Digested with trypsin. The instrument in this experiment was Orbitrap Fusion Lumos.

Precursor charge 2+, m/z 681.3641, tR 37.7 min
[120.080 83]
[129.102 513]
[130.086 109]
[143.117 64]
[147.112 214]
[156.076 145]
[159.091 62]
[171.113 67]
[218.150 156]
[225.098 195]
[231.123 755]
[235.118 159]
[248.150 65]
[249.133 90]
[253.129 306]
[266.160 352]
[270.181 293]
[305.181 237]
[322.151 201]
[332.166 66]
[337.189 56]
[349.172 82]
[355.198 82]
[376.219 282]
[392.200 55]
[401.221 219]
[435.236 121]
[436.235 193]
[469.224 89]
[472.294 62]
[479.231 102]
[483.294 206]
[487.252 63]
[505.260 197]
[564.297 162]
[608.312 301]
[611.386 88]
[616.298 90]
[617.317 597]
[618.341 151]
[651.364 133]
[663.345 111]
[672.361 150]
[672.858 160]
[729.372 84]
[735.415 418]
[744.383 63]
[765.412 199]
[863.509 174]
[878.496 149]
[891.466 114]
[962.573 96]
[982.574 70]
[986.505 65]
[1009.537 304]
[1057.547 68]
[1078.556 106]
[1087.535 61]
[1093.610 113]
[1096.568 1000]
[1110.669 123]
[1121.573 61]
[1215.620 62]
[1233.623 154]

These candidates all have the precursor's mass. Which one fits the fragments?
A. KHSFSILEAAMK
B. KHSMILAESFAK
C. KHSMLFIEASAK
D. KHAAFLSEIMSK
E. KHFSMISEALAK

It's C: KHSMLFIEASAK. Looking at matched b and y ions, we get 8 for A, 11 for B, 18 for C, 7 for D and 10 for E.

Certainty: very high
Peaks accounted for:
120.080 Imm-F
129.102 y1-H2O
130.086 y1-NH3
147.112 y1
218.150 y2
225.098 int. HS
248.150 b2-H2O
249.133 b2-NH3
266.160 b2
305.181 y3
332.166 int. SML
376.219 y4
392.200 int. MLF
469.224 int. HSML
479.231 int. SMLF
487.252 y5-H2O
505.260 y5
608.312 b11(2+)
617.317 y11(2+)
618.341 y6
672.361 prec-H2O(2+)
672.858 prec-H2O(2+) iso1
744.383 b6
765.412 y7
878.496 y8
986.505 b8
1009.537 y9
1057.547 b9
1078.556 y10-H2O
1096.568 y10
1215.620 b11
1233.623 y11